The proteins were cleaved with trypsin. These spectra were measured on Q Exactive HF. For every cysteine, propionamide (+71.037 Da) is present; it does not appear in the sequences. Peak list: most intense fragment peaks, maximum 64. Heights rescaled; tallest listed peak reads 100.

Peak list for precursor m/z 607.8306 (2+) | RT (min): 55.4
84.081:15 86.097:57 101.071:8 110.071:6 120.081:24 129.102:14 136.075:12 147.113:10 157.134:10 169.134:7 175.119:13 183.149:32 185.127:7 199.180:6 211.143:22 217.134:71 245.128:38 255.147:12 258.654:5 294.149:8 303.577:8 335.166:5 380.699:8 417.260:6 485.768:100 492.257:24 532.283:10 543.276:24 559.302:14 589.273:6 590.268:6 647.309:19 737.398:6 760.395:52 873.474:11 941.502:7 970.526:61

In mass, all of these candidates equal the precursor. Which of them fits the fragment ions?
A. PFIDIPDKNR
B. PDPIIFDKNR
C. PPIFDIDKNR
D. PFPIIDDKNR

(D)

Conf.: 99%
Fragment matches: y1 175.119, y3 417.260, y4 532.283, y5 647.309, y6 760.395, y6²⁺ 380.699, y7 873.474, y8 970.526, y8²⁺ 485.768, y9²⁺ 559.302, b2 245.128, a2 217.134, PI-CO internal 183.149, PI internal 211.143, K-NH3 immonium 84.081, L/I immonium 86.097, F immonium 120.081